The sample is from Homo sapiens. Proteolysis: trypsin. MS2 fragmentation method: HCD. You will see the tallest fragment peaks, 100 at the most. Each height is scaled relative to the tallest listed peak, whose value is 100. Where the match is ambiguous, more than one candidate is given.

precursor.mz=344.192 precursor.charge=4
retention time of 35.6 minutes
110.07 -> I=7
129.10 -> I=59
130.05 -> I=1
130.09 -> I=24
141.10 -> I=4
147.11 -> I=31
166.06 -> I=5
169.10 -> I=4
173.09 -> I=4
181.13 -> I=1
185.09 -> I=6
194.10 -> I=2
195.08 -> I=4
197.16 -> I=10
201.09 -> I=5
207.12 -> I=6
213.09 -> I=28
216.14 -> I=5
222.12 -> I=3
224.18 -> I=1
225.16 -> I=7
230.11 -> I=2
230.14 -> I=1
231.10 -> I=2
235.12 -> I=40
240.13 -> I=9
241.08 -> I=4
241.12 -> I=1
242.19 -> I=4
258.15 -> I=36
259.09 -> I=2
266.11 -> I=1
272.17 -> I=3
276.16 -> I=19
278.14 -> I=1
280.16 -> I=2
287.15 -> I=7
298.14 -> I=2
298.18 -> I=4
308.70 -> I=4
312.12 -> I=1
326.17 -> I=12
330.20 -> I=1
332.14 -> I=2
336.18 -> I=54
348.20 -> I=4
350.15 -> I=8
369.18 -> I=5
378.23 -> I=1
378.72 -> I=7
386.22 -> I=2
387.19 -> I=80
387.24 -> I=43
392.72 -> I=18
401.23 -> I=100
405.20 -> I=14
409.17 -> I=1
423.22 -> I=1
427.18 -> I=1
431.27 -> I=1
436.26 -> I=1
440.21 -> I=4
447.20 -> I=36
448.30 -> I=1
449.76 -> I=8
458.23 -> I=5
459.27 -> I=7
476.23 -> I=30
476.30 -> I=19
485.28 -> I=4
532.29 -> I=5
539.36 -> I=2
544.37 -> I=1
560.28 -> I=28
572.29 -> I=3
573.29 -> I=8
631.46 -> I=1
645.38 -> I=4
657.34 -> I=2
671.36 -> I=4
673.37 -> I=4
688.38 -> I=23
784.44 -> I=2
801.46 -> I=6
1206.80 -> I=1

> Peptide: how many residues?
The peptide is 12 residues long.

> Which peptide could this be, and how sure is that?
KLPHPDLPAEEK
Certainty: 99%

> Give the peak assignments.
401.23 -> b7++, 387.19 -> y3-H2O, 129.10 -> y1-H2O, 336.18 -> b6-NH3++, 235.12 -> int PH, 447.20 -> int PHPD, 258.15 -> y2-H2O, 147.11 -> y1, 476.23 -> y4, 560.28 -> int PHPDL, 213.09 -> int PD, 130.09 -> y1-NH3, 688.38 -> b6, 276.16 -> y2, 476.30 -> b4, 392.72 -> b7-NH3++, 405.20 -> y3, 326.17 -> int PDL, 573.29 -> y5, 350.15 -> int HPD, 449.76 -> b8++, 459.27 -> b4-NH3, 287.15 -> y5++, 110.07 -> imm(H), 225.16 -> b2-NH3, 207.12 -> int PH-CO, 185.09 -> int PD-CO, 801.46 -> b7, 458.23 -> y4-H2O, 201.09 -> int AE, 241.08 -> int EE-H2O, 348.20 -> int LPH, 141.10 -> int PA-CO, 242.19 -> b2, 173.09 -> int AE-CO, 671.36 -> b6-NH3, 485.28 -> b9++, 169.10 -> int PA, 657.34 -> int PHPDLP, 231.10 -> int EE-CO, 784.44 -> b7-NH3, 194.10 -> y3-H2O++, 259.09 -> int EE, 298.14 -> int PAE, 224.18 -> b2-H2O, 278.14 -> y5-H2O++, 427.18 -> int PAEE, 448.30 -> a4, 423.22 -> int PDLP, 230.14 -> b4-NH3++

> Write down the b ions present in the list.
b2, b4, b6, b7, b8 and b9.

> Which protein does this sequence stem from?
Ubiquitin carboxyl-terminal hydrolase 39 (USP39, Q53GS9), residues 359 to 370.

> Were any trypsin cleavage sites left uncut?
Missed cleavages: 1; C-terminal to K1.